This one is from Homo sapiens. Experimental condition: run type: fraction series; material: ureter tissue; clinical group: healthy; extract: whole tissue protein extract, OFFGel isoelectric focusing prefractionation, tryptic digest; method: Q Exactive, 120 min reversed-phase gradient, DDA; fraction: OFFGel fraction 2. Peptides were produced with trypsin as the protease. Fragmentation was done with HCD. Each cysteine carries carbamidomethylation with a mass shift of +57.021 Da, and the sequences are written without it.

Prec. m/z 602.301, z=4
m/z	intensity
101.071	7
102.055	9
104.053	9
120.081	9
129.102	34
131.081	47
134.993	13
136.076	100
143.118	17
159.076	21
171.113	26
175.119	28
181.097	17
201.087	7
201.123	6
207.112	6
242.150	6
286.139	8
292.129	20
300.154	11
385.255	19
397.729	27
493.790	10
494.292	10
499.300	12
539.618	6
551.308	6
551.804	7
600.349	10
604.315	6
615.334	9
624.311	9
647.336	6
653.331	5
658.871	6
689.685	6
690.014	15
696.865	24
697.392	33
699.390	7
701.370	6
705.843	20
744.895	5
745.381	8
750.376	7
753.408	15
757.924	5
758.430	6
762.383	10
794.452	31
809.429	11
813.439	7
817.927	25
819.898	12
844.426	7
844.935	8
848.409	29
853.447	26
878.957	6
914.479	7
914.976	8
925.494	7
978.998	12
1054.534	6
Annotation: immonium Q = 101.071, immonium E = 102.055, immonium M = 104.053, a2+ = 131.081, immonium Y = 136.076, b2+ = 159.076, y1+ = 175.119, EA internal = 201.087, IS internal = 201.123, YQ internal = 292.129, y3+ = 385.255, y7++ = 397.729, y4+ = 499.300, y5+ = 600.349, y7+ = 794.452, y14++ = 813.439, y15++ = 878.957, y16++ = 914.479, y16++ M+1 = 914.976, y8+ = 925.494, y17++ = 978.998, y9+ = 1054.534
Best candidate: SAYQEAMDISKKEMPPTNPIR (very strong, 99%)
Theoretical neutral mass: 2405.1719 Da
Protein: 14-3-3 protein sigma (SFN, P31947)
Taxon: Homo sapiens
Neutral mass: 2405.175 Da